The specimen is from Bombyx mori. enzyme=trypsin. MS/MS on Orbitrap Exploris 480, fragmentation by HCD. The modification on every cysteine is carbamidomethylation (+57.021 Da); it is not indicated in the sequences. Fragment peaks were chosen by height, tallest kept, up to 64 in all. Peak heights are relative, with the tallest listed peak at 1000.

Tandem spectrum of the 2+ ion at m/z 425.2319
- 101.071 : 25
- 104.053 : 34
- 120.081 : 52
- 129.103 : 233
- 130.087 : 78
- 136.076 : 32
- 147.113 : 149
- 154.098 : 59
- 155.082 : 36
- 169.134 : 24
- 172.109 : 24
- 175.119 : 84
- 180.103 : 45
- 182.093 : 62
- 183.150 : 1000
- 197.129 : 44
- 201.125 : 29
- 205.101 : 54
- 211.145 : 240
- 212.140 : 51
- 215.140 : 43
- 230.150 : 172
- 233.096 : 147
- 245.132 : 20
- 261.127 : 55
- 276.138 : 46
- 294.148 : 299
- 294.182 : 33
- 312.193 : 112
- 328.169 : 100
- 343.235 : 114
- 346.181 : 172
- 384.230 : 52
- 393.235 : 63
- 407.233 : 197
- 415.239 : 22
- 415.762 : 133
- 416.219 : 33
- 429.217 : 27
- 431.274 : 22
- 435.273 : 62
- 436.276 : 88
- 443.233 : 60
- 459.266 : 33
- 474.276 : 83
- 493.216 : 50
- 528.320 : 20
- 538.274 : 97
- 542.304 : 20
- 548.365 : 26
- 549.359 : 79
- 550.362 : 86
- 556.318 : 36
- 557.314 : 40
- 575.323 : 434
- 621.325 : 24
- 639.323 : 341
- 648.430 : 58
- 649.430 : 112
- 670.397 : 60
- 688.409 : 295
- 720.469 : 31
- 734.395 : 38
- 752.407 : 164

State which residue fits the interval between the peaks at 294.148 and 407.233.
The step is 113.085; leucine or isoleucine (L/I) has residue mass 113.084 and matches it.

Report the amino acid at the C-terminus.
Lysine, written K.

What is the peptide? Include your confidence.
{"PLTMLM(+15.99)K": "99%"}

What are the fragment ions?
[(147.113, "y1"), (294.148, "y2"), (407.233, "y3"), (538.274, "y4"), (639.323, "y5"), (752.407, "y6"), (211.145, "b2"), (312.193, "b3"), (443.233, "b4"), (556.318, "b5"), (129.103, "y1-H2O"), (130.087, "y1-NH3"), (230.150, "y2-CH4SO"), (276.138, "y2-H2O"), (343.235, "y3-CH4SO"), (474.276, "y4-CH4SO"), (261.127, "y4-NH3++"), (575.323, "y5-CH4SO"), (688.409, "y6-CH4SO"), (734.395, "y6-H2O"), (294.182, "b3-H2O"), (183.150, "a2"), (415.239, "a4"), (528.320, "a5"), (393.235, "parent-CH4SO++"), (197.129, "LT-H2O internal"), (205.101, "TM-CO internal"), (215.140, "LT internal"), (233.096, "TM internal"), (245.132, "ML internal"), (328.169, "LTM-H2O internal"), (346.181, "LTM internal"), (459.266, "LTML internal"), (493.216, "TMLM(+15.99) internal"), (104.053, "immonium M")]

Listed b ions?
b2, b3, b4 and b5.